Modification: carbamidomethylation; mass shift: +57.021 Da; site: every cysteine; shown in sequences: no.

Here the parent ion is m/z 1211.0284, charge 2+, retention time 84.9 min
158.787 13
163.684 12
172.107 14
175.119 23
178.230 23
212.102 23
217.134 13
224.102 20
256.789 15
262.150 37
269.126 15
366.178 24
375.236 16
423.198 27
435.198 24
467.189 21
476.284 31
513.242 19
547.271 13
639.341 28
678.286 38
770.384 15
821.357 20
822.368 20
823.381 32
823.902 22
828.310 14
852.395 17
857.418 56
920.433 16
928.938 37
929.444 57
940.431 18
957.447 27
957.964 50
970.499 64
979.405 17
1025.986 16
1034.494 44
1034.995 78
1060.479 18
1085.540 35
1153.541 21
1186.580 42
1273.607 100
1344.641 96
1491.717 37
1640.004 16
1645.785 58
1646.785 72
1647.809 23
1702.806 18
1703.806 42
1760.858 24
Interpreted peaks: 175.119 = y(1), 262.150 = y(2), 375.236 = y(3), 476.284 = y(4), 639.341 = y(5), 770.384 = y(6), 857.418 = y(7), 970.499 = y(8), 1085.540 = y(9), 1186.580 = y(10), 1273.607 = y(11), 1344.641 = y(12), 1491.717 = y(13), 1645.785 = y(15), 1702.806 = y(16), 928.938 = y(18)++, 957.447 = y(19)++, 1034.494 = y(21)++, 920.433 = y(18)-NH3++, 1025.986 = y(21)-NH3++, 467.189 = b(6)-H3PO4, 678.286 = b(9)-H3PO4, 212.102 = int PGG, 269.126 = int GGPG, 366.178 = int PGGPG, 423.198 = int PGGPGG, 513.242 = int PGGPGF, 929.444 = y(18)++ 13C, 1034.995 = y(21)++ 13C, 1646.785 = y(15) 13C
ID: DAS(ph)PGGPGGPGFASTDISMYTLSR, 99%
Theoretical neutral mass: 2420.0356 Da
Precursor error: +2.8 ppm
Intensity explained: 70%
Protein: Voltage-dependent calcium channel gamma-8 subunit (Cacng8, Q8VHW2)
Protein positions: 288-311

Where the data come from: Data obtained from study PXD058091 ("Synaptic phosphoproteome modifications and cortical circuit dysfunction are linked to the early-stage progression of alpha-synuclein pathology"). The material is from Mus musculus. Mice were injected in the cortex or striatum with mouse alpha-synuclein preformed fibrils (PFFs) or monomeric alpha-synuclein as control to model early synucleinopathy. Phosphoproteomics of sensorimotor cortex homogenates 3 months post-injection compares PFF- versus monomer-injected animals for each injection site. Sample details: strain: C57; material: sensorimotor cortex homogenate; treatment: alpha-synuclein preformed fibrils; time: 3 months post-injection; extract: phosphopeptide enrichment (PolyMAC). Digestion enzyme: trypsin. The instrument was Orbitrap Fusion Lumos, and the fragmentation method was HCD.